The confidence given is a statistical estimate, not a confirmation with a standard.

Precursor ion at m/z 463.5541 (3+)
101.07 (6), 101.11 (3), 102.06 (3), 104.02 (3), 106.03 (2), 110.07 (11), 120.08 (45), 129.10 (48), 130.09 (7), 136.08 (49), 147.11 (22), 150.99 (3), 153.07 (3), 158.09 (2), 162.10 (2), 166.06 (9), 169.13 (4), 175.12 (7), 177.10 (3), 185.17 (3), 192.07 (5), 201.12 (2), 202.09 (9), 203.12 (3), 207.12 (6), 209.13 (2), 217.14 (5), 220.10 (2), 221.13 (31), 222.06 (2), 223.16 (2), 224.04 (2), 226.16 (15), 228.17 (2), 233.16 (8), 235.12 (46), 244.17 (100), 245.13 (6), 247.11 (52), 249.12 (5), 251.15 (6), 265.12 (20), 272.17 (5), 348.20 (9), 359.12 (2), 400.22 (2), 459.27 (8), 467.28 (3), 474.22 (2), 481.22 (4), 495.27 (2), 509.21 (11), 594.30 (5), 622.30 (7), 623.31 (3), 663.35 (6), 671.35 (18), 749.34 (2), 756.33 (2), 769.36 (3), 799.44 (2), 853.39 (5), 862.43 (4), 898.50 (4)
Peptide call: EYPHLFQDDPK, probability 99%
Chemical formula: C64H89N15O20
Mass error: -0.3 ppm
Bond coverage: 5 of 10
From protein: Lactate utilization protein A (lutA, O07020)
Species: Bacillus subtilis
Residues the ladder does not order: E1-H4, F6-Q7
Ion assignments: 101.07 immonium Q | 101.11 immonium K | 102.06 a_1+ | 110.07 immonium H | 120.08 immonium F | 129.10 y_1-H2O+ | 130.09 y_1-NH3+ | 136.08 immonium Y | 147.11 y_1+ | 207.12 internal-PH-CO | 223.16 internal-HL-CO | 226.16 y_2-H2O+ | 235.12 internal-PH | 244.17 y_2+ | 251.15 internal-HL | 265.12 a_2+ | 348.20 internal-PHL | 359.12 internal-QDD | 474.22 y_4+ | 495.27 internal-PHLF | 509.21 b_4-H2O+ | 622.30 b_5-H2O+ | 749.34 y_6+ | 769.36 b_6-H2O+ | 862.43 y_7+

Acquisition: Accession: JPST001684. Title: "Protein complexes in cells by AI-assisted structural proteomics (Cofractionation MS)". The sample material stems from Bacillus subtilis subsp. subtilis str. 168. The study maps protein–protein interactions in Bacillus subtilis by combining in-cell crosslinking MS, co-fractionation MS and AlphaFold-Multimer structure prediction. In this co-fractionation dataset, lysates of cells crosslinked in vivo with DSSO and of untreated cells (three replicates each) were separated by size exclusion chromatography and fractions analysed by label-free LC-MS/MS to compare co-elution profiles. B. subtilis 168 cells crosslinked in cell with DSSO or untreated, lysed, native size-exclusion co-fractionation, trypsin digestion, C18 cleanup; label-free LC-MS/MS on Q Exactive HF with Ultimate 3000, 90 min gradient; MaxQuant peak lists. The enzyme used for digestion was trypsin.